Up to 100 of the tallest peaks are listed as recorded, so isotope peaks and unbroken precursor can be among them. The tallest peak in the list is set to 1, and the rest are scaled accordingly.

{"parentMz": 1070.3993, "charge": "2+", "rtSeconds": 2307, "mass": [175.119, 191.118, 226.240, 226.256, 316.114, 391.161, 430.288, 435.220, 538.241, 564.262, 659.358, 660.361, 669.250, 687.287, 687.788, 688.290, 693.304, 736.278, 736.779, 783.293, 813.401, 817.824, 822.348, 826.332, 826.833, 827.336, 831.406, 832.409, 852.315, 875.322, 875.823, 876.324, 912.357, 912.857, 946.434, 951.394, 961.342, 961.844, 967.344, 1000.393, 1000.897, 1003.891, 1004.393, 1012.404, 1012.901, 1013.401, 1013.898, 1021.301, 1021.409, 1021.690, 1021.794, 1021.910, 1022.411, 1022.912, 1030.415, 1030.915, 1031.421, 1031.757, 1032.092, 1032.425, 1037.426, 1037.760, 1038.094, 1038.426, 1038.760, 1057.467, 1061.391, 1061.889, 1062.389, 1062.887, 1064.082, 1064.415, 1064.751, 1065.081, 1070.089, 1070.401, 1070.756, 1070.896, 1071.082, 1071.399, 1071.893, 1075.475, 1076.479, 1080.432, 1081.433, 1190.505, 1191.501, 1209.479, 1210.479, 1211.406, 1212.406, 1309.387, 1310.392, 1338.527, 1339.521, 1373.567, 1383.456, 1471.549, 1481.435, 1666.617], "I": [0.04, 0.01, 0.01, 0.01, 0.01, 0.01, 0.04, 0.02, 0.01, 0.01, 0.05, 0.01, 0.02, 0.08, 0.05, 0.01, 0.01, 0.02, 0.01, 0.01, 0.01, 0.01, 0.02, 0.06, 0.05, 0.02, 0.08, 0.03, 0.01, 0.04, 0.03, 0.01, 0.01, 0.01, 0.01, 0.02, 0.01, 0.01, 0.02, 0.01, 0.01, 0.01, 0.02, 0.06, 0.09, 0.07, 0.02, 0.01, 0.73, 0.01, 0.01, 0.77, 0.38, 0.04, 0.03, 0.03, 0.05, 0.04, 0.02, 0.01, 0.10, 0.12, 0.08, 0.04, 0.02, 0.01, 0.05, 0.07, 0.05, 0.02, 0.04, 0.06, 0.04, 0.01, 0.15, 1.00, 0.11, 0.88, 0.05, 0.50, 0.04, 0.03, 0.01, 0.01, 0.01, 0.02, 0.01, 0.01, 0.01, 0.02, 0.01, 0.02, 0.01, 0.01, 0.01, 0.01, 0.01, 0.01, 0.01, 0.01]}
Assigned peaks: 175.119 = y1 | 430.288 = y3 | 659.358 = y5 | 831.406 = y7 | 946.434 = y8 | 1075.475 = y9 | 538.241 = y9^2+ | 1190.505 = y10 | 1471.549 = y12 | 736.278 = y12^2+ | 875.322 = y14^2+ | 961.342 = y16^2+ | 391.161 = b4 | 669.250 = b6 | 783.293 = b7 | 1309.387 = b11 | 1481.435 = b13 | 813.401 = y7-18 | 1057.467 = y9-18 | 1373.567 = y12-98 | 687.287 = y12-98^2+ | 826.332 = y14-98^2+ | 912.357 = y16-98^2+ | 852.315 = b8-98 | 967.344 = b9-98 | 1211.406 = b11-98 | 1383.456 = b13-98 | 191.118 = a2 | 1021.409 = parent-98^2+ | 1061.391 = parent-18^2+ | 1061.889 = parent-17^2+ | 1070.401 = parent^2+ | 660.361 = y5 isotope | 687.788 = y12-98^2+ isotope | 688.290 = y12-98^2+ 2nd isotope | 736.779 = y12^2+ isotope | 826.833 = y14-98^2+ isotope | 827.336 = y14-98^2+ 2nd isotope | 832.409 = y7 isotope | 875.823 = y14^2+ isotope | 876.324 = y14^2+ 2nd isotope | 912.857 = y16-98^2+ isotope | 961.844 = y16^2+ isotope | 1021.910 = parent-98^2+ isotope | 1022.411 = parent-98^2+ 2nd isotope | 1022.912 = parent-98^2+ 3rd isotope | 1062.389 = parent-17^2+ isotope | 1062.887 = parent-17^2+ 2nd isotope | 1070.896 = parent^2+ isotope | 1071.399 = parent^2+ 2nd isotope | 1071.893 = parent^2+ 3rd isotope | 1076.479 = y9 isotope | 1191.501 = y10 isotope | 1212.406 = b11-98 isotope | 1310.392 = b11 isotope
Proposed sequence: AFGDYDNS[Phospho]DEDGDNDVRR, 0.99
Modifications: phosphorylation on S8; Elemental formula: C82H119N26O40P; Precursor mass error: +1.2 ppm; Matched intensity: 78%; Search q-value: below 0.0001; Precursor neutral mass: 2138.784 Da

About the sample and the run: Organism(s): Arabidopsis thaliana. Experimental condition: strain: Col-0; genotype: wild type; material: shoot; treatment: abscisic acid (ABA); dose: 50 µM; time: 90 min; extract: phosphopeptide enrichment (HAMMOC). The digesting enzyme was trypsin. Precursors were fragmented using HCD; instrument: Q Exactive.